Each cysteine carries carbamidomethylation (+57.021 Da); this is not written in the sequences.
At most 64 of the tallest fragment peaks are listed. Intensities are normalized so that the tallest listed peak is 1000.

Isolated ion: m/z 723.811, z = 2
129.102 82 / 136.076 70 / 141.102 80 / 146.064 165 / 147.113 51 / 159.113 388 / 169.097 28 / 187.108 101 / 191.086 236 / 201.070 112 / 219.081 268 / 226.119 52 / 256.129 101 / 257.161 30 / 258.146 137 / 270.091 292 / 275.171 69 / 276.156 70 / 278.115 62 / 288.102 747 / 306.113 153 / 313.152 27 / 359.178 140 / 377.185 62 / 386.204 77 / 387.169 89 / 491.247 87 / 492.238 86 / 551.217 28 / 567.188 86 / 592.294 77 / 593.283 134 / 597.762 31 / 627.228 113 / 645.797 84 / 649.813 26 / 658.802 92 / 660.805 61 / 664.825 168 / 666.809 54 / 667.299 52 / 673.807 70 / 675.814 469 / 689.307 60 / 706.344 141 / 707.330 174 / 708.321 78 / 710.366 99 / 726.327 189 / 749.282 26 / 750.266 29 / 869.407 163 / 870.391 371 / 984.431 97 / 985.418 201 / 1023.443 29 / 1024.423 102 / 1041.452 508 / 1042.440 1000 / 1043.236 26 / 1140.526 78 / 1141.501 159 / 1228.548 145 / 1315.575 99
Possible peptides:
1. MSSVGDYN(+0.98)TSEQK - probable
Chemical formula: C58H91N15O26S; Backbone bonds with an ion: 11 of 12; From protein: Bone morphogenetic protein 5 (BMP5, P22003); Protein positions: 338-350; Protein's organism: Homo sapiens; Precursor neutral mass: 1445.607 Da; Residues the ladder does not order: S10-E11
Explained peaks: 147.113 is y1; 275.171 is y2; 491.247 is y4; 592.294 is y5; 707.330 is y6; 870.391 is y7; 985.418 is y8; 1042.440 is y9; 1141.501 is y10; 1228.548 is y11; 1315.575 is y12; 219.081 is b2; 306.113 is b3; 129.102 is y1-H2O; 257.161 is y2-H2O; 258.146 is y2-NH3; 386.204 is y3-H2O; 689.307 is y6-H2O; 1024.423 is y9-H2O; 201.070 is b2-H2O; 288.102 is b3-H2O; 387.169 is b4-H2O; 191.086 is a2; 278.115 is a3; 159.113 is int SV-CO; 169.097 is int SV-H2O; 187.108 is int SV; 136.076 is Y immonium

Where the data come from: Source organism: Homo sapiens. Cleaved with trypsin. Fragmentation used: HCD.